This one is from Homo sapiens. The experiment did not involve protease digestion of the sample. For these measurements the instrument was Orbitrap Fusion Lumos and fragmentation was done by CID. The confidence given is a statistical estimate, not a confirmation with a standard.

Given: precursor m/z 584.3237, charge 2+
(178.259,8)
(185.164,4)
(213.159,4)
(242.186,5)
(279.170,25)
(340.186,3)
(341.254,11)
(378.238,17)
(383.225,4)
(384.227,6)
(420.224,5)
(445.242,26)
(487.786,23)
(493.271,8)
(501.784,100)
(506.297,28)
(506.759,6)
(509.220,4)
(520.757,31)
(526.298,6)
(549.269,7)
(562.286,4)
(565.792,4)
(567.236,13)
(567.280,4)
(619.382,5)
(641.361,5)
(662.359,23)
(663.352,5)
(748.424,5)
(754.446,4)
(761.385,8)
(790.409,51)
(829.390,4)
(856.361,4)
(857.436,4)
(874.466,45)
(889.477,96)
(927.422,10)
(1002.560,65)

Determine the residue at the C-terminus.
Phenylalanine, i.e. F.

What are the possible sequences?
KYQELQVLF, very strong, 99%

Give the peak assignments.
- VL-28 internal, 185.164
- VL internal, 213.159
- y2, 279.170
- y3, 378.238
- b3, 420.224
- b7^2, 445.242
- b8-17^2, 493.271
- b8^2, 501.784
- y4, 506.297
- b4, 549.269
- y5, 619.382
- y6, 748.424
- b6, 790.409
- b7, 889.477
- b8, 1002.560

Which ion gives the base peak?
Assignment for m/z 501.784: b8^2, i.e. the first 8 residues (KYQELQVL), charge 2+.

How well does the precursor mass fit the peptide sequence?
Theoretical m/z 584.3241; mass error -0.6 ppm.

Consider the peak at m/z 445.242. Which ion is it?
You are looking at b7^2 at m/z 445.242, which corresponds to the first 7 residues (KYQELQV), charge 2+.